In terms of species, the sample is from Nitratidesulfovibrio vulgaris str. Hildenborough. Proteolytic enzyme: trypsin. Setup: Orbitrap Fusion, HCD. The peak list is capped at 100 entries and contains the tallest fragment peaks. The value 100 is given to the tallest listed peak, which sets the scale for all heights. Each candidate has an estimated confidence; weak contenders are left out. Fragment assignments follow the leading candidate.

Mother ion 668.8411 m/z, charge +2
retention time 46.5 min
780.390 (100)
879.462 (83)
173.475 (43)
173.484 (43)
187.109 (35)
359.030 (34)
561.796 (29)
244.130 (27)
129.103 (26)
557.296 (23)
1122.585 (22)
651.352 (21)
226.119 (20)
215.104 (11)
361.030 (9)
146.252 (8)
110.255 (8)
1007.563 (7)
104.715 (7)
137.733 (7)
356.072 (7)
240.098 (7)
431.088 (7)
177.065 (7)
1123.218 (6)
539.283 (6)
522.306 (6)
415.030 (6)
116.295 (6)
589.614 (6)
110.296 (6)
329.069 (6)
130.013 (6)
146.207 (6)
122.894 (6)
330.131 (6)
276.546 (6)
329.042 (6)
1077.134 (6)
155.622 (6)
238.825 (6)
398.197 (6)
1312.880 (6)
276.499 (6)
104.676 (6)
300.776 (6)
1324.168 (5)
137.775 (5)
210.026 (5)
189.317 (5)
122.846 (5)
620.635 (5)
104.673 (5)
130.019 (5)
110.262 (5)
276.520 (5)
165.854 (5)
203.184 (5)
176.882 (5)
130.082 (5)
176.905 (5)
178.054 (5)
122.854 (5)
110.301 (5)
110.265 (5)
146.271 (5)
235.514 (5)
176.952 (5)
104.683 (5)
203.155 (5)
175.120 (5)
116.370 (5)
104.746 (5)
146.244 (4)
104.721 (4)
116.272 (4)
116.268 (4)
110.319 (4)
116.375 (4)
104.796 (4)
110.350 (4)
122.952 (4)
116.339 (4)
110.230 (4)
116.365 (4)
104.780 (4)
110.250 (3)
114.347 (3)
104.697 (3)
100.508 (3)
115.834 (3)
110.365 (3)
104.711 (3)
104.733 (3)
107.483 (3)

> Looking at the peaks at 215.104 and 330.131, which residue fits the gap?
Delta = 115.027; match: aspartate (D) (residue mass 115.027).

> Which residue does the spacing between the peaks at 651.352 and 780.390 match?
The gap amounts to 129.038; the matching residue is glutamate (E) at residue mass 129.043.

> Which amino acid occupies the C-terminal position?
R = arginine.

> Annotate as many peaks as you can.
780.390: y6; 879.462: y7; 187.109: a2; 561.796: y9++; 557.296: b5; 1122.585: y9; 651.352: y5; 215.104: b2; 1007.563: y8; 539.283: b5-H2O; 522.306: y4; 330.131: b3; 175.120: y1

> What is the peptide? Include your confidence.
DVDKVEEIYAR, 99%

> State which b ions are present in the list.
b2, b3 and b5.

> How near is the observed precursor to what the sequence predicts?
That is an error of +0.5 ppm, since the calculated m/z is 668.8408.

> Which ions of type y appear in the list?
y1, y4, y5, y6, y7, y8 and y9.